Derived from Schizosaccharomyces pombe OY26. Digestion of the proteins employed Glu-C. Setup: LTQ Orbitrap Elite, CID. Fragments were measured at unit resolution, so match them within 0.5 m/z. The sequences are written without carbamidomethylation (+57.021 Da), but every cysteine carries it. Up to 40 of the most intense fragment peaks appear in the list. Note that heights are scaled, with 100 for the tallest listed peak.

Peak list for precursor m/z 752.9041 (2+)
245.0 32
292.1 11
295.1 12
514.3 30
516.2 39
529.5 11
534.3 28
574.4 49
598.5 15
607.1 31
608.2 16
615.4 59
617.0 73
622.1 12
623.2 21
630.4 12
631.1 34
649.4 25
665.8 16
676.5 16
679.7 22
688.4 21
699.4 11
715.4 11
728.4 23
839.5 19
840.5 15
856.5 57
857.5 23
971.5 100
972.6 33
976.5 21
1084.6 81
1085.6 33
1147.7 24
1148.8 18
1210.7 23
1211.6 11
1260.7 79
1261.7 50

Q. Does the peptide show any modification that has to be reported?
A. Yes, it bears acetylation on the N-terminus.

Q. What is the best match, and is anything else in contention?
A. [Acetyl]-SYKLDQLTRLPE (near certain)

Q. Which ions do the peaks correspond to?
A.
245.0: y2
514.3: y4
516.2: b4-H2O
534.3: b4
574.4: b9(2+)
607.1: y10(2+)
615.4: y5
649.4: b5
688.4: y11(2+)
728.4: y6
839.5: y7-NH3
856.5: y7
857.5: y7 iso1
971.5: y8
972.6: y8 iso1
1084.6: y9
1085.6: y9 iso1
1147.7: b9
1148.8: b9 iso1
1260.7: b10
1261.7: b10 iso1

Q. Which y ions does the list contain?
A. y2, y4, y5, y6, y7, y8, y9, y10 and y11.

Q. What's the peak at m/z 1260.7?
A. m/z 1260.7 is assigned as b10, that is, the first 10 residues (SYKLDQLTRL), charge 1+.